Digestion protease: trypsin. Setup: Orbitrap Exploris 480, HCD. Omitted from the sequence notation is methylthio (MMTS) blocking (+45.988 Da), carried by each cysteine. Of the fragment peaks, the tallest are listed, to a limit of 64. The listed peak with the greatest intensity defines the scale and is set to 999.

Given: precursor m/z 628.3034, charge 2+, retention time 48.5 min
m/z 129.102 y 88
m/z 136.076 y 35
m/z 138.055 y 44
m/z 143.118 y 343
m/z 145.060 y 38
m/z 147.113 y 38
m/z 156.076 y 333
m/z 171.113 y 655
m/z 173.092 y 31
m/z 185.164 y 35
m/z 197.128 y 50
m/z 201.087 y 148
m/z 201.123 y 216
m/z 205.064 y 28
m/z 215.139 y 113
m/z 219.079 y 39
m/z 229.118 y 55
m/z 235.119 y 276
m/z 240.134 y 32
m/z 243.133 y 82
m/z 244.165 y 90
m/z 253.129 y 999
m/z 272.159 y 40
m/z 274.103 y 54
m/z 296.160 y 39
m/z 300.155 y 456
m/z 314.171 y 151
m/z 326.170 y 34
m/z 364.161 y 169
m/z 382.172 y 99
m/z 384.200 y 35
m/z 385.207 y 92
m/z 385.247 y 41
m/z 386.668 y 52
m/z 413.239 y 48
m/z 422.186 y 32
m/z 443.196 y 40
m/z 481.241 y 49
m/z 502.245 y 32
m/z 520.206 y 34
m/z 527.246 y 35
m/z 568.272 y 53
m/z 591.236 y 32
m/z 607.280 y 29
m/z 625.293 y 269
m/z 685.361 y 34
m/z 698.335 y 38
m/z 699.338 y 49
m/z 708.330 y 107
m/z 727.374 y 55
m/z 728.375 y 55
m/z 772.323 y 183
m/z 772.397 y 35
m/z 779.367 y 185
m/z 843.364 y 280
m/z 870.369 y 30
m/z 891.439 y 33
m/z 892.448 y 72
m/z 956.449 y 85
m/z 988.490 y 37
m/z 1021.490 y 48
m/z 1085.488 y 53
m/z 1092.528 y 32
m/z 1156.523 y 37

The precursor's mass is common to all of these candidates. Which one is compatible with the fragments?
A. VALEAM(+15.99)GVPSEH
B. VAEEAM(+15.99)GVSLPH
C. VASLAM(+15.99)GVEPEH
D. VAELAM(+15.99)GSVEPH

Choose D, VAELAM(+15.99)GSVEPH.

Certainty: 99%
Fragment assignments:
- a2, 143.118
- int(GS), 145.060
- y1, 156.076
- b2, 171.113
- int(AE-CO), 173.092
- int(AE), 201.087
- int(VE-CO), 201.123
- int(M(+15.99)G), 205.064
- int(EL-CO), 215.139
- int(AM(+15.99)), 219.079
- int(VE), 229.118
- y2-H2O, 235.119
- int(EL), 243.133
- y2, 253.129
- a3, 272.159
- int(AEL-H2O), 296.160
- b3, 300.155
- int(AEL), 314.171
- int(VEP), 326.170
- y3-H2O, 364.161
- y3, 382.172
- int(AELA), 385.207
- y7^2+, 386.668
- b4, 413.239
- y8^2+, 422.186
- y4, 481.241
- y5, 568.272
- y6-H2O, 607.280
- y6, 625.293
- y7-CH4SO, 708.330
- y7, 772.323
- y8-CH4SO, 779.367
- y8, 843.364
- y9-CH4SO, 892.448
- y9, 956.449
- y10-CH4SO, 1021.490
- y10, 1085.488
- y11-CH4SO, 1092.528
- y11, 1156.523